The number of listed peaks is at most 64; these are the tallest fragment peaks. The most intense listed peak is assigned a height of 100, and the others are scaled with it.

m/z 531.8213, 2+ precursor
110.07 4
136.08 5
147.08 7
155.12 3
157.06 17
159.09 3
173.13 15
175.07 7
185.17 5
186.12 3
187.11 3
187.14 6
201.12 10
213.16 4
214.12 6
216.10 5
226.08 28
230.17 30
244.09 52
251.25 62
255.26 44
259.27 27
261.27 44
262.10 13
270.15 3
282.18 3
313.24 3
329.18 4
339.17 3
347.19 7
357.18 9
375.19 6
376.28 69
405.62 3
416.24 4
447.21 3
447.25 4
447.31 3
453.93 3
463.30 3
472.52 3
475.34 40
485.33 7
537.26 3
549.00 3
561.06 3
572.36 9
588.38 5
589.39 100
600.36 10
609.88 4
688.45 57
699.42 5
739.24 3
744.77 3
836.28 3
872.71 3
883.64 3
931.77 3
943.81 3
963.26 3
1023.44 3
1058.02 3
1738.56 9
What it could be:
1. SSSLVNVK(tmt) (confidence 0.99)
Error: -0.3 ppm | Bond coverage: 6 of 7 | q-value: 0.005 | Protein match: C-type lectin domain-containing protein (MGAL_10B070121, A0A8B6HL76) | Species: Mytilus galloprovincialis | Observed mass: 1061.628 Da | Order not shown by the fragments: none
What each peak is:
m/z 376.28: y1
m/z 475.34: y2
m/z 589.39: y3
m/z 688.45: y4
m/z 175.07: b2
m/z 262.10: b3
m/z 375.19: b4
m/z 572.36: y3-17
m/z 157.06: b2-18
m/z 244.09: b3-18
m/z 357.18: b4-18
m/z 147.08: a2
m/z 347.19: a4
m/z 173.13: internal SL-28
m/z 185.17: internal LV-28
m/z 186.12: internal VN-28
m/z 201.12: internal SL
m/z 213.16: internal LV
m/z 214.12: internal VN
m/z 230.17: cleaved tag

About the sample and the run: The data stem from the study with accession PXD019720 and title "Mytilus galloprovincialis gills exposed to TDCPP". Species of origin: Mytilus galloprovincialis. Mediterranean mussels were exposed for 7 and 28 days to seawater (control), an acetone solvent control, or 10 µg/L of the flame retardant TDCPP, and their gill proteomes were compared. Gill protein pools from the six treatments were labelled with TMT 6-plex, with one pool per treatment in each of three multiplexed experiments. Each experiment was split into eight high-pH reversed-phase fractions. Sample details: run type: fraction series; material: gills; mixed conditions: control, solvent control (acetone) and TDCPP 10 µg/L at 7 and 28 days; extract: high pH reversed-phase peptide fraction; fraction: fraction 2. The proteins were cleaved with trypsin. Instrument: LTQ Orbitrap Elite.